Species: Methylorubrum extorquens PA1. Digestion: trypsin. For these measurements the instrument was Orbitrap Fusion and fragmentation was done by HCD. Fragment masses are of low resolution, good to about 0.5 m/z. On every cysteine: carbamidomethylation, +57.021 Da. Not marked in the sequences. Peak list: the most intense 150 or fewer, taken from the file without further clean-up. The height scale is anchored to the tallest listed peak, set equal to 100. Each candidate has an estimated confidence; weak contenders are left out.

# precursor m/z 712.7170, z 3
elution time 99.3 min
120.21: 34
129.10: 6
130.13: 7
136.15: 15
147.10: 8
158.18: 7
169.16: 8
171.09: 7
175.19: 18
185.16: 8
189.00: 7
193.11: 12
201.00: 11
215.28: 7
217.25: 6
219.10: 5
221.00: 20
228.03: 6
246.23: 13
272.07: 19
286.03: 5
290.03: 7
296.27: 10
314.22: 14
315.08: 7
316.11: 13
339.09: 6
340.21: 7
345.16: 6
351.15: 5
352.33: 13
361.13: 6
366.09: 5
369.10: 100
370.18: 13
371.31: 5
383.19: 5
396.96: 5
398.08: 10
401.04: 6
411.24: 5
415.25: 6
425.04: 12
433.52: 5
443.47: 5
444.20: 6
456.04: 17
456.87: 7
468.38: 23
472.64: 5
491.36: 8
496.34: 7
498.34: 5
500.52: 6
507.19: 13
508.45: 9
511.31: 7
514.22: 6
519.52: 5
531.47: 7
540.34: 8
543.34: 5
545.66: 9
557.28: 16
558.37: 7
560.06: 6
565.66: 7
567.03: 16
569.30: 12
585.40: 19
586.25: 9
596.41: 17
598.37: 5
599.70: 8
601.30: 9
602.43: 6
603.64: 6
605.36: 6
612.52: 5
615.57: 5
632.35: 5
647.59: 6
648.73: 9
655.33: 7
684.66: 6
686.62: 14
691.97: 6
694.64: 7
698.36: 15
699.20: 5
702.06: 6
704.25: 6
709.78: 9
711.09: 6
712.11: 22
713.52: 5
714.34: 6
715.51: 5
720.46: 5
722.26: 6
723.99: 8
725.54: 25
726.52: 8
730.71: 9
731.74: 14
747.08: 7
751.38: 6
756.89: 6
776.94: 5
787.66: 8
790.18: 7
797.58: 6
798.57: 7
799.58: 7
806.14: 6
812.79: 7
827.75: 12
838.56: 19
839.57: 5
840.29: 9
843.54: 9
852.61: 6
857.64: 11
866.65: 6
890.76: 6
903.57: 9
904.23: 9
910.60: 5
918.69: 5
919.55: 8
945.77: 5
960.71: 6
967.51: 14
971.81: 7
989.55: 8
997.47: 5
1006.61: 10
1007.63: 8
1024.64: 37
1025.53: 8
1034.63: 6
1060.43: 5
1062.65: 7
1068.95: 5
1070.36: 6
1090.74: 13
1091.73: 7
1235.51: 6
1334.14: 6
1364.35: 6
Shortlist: {"EALEAALPAFVGEIEQVPPR": "99%"}
PTMs: none | Chemical formula: C97H154N24O30 | Calculated mass: 2135.1263 Da | Mass error: +1.4 ppm | Matched intensity: 31% | Cleavages seen: 13 of 19 | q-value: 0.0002 | Species: Methylorubrum extorquens
Marked peaks: 120.21 imm. F, 175.19 y1, 185.16 y3++, 201.00 b2, 296.27 b3-H2O, 314.22 b3, 369.10 y3, 370.18 y3 isotope, 468.38 y4, 496.34 b5-H2O, 507.19 b10++, 514.22 b5, 585.40 b6 or b12++, 596.41 y5, 698.36 b7, 699.20 b7 isotope, 725.54 y6, 726.52 y6 isotope, 838.56 y7, 839.57 y7 isotope, 967.51 y8, 1006.61 y9-H2O, 1024.64 y9, 1025.53 y9 isotope